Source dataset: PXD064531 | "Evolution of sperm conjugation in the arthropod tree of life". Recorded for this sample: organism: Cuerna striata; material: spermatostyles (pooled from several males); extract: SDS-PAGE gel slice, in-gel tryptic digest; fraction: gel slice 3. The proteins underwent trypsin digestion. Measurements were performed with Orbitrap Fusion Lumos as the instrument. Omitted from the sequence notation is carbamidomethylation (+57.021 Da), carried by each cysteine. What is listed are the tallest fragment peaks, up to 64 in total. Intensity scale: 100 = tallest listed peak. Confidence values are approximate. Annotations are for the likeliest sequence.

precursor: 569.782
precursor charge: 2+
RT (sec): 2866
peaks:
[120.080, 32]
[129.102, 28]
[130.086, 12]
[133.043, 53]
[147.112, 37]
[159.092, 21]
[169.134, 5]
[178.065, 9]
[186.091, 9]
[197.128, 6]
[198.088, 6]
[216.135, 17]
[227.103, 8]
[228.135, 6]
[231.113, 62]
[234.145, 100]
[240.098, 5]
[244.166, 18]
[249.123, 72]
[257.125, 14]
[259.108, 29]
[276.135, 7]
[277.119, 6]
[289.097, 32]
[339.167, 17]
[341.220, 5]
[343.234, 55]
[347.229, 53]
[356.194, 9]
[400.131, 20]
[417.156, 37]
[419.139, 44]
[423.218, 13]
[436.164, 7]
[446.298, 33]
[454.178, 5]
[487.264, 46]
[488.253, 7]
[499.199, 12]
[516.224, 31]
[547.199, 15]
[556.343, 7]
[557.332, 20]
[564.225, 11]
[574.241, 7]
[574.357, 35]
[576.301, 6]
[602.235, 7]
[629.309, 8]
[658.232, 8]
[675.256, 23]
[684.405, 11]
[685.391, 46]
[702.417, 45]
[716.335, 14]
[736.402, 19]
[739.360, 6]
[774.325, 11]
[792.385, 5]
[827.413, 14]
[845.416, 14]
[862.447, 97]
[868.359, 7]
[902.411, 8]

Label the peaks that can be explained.
120.080 -> imm. F | 129.102 -> y1-H2O | 130.086 -> y1-NH3 | 133.043 -> imm. C(cam) | 147.112 -> y1 | 216.135 -> y2-H2O | 228.135 -> int QV | 234.145 -> y2 | 249.123 -> a2 | 257.125 -> int QQ | 259.108 -> b2-H2O | 277.119 -> b2 | 289.097 -> int CQ | 341.220 -> int QVI | 347.229 -> y3 | 356.194 -> int QQV | 417.156 -> int CQQ | 419.139 -> b3-H2O | 423.218 -> y7-NH3^2 | 436.164 -> int FCQ | 446.298 -> y4 | 516.224 -> int CQQV | 547.199 -> b4-H2O | 556.343 -> y5-H2O | 557.332 -> y5-NH3 | 564.225 -> int FCQQ | 574.357 -> y5 | 675.256 -> b5-H2O | 684.405 -> y6-H2O | 685.391 -> y6-NH3 | 702.417 -> y6 | 774.325 -> b6-H2O | 845.416 -> y7-NH3 | 862.447 -> y7

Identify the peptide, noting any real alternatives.
EFCQQVISK
ID confidence: 0.99
Not ruled out: none found

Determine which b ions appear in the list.
b2.

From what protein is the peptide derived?
Glucose-6-phosphate isomerase (g.34572, A0A1B6GA07, Cuerna arida), residues 135 to 143.

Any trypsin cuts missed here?
No missed cleavages.